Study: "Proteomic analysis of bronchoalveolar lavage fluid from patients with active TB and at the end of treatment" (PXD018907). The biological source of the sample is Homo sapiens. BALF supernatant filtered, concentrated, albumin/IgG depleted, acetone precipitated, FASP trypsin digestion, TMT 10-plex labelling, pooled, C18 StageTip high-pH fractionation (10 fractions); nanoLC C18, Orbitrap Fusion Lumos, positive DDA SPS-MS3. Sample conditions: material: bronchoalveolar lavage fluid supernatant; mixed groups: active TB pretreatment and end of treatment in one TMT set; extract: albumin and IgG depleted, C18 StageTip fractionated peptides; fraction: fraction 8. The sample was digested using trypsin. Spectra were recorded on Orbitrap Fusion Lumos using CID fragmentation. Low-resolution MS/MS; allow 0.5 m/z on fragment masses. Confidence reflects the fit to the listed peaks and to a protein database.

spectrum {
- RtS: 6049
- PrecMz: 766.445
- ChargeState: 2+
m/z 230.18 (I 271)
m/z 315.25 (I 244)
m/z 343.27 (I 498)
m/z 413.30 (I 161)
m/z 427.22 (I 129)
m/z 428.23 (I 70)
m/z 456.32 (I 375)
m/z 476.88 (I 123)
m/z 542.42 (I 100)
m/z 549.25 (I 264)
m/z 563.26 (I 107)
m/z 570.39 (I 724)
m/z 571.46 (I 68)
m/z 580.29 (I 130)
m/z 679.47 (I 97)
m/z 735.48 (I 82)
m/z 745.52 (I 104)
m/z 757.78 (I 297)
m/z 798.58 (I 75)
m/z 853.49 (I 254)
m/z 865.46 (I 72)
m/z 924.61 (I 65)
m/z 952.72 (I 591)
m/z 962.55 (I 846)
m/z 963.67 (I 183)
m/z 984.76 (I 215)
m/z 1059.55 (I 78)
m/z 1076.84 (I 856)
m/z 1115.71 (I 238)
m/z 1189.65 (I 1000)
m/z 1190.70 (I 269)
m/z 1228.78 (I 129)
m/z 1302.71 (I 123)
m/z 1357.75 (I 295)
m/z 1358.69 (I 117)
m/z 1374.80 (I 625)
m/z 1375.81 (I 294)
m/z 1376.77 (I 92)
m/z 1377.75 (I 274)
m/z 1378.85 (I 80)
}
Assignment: (tmt)-IINPWVYLER
Confidence: 99%
Matched intensity: 64%
Bond coverage: 9 of 9
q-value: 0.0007
From protein: Protein LEG1 homolog (LEG1, Q6P5S2)
Neutral mass: 1530.875 Da
Specificity: one end was not made by the enzyme
Order taken from the database: none
Ion assignments: 315.25 -> a1, 343.27 -> b1, 456.32 -> b2, 542.42 -> a3, 563.26 -> y4-NH3, 570.39 -> b3, 571.46 -> b3 isotope, 580.29 -> y4, 679.47 -> y5, 757.78 -> p-H2O 2+, 853.49 -> b5, 865.46 -> y6, 924.61 -> a6, 952.72 -> b6, 962.55 -> y7, 963.67 -> y7 isotope, 1059.55 -> y8-NH3, 1115.71 -> b7, 1189.65 -> y9, 1190.70 -> y9 isotope, 1228.78 -> b8, 1357.75 -> b9, 1358.69 -> b9 isotope